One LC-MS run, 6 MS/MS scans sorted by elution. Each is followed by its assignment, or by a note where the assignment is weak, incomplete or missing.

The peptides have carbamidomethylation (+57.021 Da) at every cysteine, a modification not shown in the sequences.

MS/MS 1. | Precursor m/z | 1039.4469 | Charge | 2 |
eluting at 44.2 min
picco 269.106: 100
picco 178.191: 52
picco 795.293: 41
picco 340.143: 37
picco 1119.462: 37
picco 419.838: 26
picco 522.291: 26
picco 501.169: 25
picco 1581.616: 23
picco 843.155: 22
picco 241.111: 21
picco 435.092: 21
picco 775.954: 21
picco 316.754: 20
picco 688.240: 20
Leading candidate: MHARDFTVSAMHGDMDQ[Deamidated]K
Match probability: 25%
Other possibilities: MHARDFTVSAMHGDMDQK at M+1 (prob. 25%)
Explained peaks, taking the likeliest candidate:
269.106  b2
340.143  b3
241.111  a2

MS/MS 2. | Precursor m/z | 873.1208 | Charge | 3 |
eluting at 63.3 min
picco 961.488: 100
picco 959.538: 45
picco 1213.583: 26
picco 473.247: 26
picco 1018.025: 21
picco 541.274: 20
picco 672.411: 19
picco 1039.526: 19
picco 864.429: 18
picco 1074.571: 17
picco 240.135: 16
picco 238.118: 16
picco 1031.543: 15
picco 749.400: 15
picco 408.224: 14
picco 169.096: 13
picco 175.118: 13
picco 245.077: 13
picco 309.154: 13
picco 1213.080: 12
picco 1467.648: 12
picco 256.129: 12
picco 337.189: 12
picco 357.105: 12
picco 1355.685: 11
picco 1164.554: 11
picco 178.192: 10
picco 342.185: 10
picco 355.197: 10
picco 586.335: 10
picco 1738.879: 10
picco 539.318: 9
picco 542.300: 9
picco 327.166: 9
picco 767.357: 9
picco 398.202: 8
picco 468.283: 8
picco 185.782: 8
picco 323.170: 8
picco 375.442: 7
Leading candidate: APASVLPAATPRQ[Deamidated]SLGHPPPEPGPDR at M+1
Match probability: 90%
Other possibilities: nothing close
Chemical formula: C115H182N34O36
Bond coverage: 10 of 25
Source protein: cAMP-dependent protein kinase type II-alpha regulatory subunit (PRKAR2A, P13861)
Location: 45-70
Explained peaks:
961.488  y9
541.274  y5
1039.526  y20 2+
864.429  y8
240.135  b3
238.118  internal PAS-H2O
408.224  b5-H2O
169.096  b2
175.118  y1
309.154  b4-H2O
256.129  internal PAS
1355.685  y13
355.197  internal PASV
539.318  b6
327.166  b4
767.357  y7
468.283  internal PASVL

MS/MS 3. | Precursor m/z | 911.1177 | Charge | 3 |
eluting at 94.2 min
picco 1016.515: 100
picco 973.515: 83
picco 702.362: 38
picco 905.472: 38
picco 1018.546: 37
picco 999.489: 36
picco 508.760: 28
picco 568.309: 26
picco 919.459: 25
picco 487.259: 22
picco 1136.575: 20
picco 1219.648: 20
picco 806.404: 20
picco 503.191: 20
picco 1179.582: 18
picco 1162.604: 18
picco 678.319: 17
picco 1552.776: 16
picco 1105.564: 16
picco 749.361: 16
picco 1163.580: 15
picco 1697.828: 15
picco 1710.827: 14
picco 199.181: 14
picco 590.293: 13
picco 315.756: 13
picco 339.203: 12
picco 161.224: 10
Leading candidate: KDLYANTVLSGGTTMYPGIADR[Deamidated]MQK
Match probability: 40%
Other possibilities: nothing close
Explained peaks:
1016.515  y9
702.362  b14-H2O 2+
905.472  b8
1018.546  b9
999.489  y9-NH3
508.760  y9 2+
919.459  y8
1219.648  b12
806.404  b7
1179.582  y10
1162.604  b11
678.319  y5
1552.776  b15
749.361  y6
1163.580  b22 2+
1697.828  b16-H2O
590.293  y10 2+
339.203  b3-H2O

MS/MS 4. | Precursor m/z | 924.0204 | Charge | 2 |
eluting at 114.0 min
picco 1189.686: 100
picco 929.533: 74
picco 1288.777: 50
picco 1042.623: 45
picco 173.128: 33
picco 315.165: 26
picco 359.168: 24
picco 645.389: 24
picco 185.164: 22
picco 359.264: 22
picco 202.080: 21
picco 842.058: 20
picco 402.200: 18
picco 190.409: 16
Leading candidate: SIN[Deamidated]SRVFIGNLNTAIVK
Match probability: 80%
Other possibilities: SINSRVFIGNLNTALVK at M+1 (prob. 5%)
Explained peaks, taking the likeliest candidate:
1189.686  y11
929.533  y9
1042.623  y10
173.128  a2
359.168  internal N[Deamidated]SR
645.389  y6
359.264  y3

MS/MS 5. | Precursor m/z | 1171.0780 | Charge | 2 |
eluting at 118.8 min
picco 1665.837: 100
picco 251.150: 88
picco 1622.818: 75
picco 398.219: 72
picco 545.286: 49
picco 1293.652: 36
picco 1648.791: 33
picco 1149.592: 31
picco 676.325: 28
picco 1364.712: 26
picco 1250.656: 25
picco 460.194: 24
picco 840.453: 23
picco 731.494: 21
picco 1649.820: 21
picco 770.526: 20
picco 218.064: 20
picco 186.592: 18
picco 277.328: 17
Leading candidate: LHFFMPGFAPLTSR[Deamidated]GSQQYR
Match probability: 85%
Other possibilities: nothing close
Chemical formula: C108H157N29O28S
Precursor error: -2.5 ppm
Bond coverage: 6 of 19
Explained peaks:
1665.837  y15
251.150  b2
398.219  b3
545.286  b4
1293.652  y11
1648.791  y15-NH3
676.325  b5
1364.712  y12

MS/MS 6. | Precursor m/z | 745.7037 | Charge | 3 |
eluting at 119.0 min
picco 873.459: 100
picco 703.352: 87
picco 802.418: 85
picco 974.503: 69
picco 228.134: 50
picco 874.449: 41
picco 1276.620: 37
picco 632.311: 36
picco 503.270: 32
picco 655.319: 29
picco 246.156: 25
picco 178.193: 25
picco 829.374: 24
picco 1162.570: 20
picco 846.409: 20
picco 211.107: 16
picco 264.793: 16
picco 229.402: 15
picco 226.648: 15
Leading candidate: VQ[Deamidated]RAVCMLSNTTAVAEAWAR
Match probability: 65%
Other possibilities: VQRAVCMLSN[Deamidated]TTAVAEAWAR (prob. 25%)
Source protein: Tubulin alpha-1C chain (TUBA1C, Q9BQE3)
Location: 371-390
Explained peaks, taking the likeliest candidate:
873.459  y8
703.352  y6
802.418  y7
974.503  y9
1276.620  y12
632.311  y5
503.270  y4
246.156  y2
829.374  b7-NH3
846.409  b7
211.107  b2-H2O

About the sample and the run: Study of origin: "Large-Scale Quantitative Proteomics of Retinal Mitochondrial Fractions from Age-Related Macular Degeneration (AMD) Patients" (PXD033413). Species sampled: Homo sapiens. The sample: material: retinal pigment epithelium, organelle-enriched fraction; clinical group: early AMD (Minnesota Grading System stage 2). The peptides come from proteins digested with trypsin. Instrument | Orbitrap Fusion Lumos.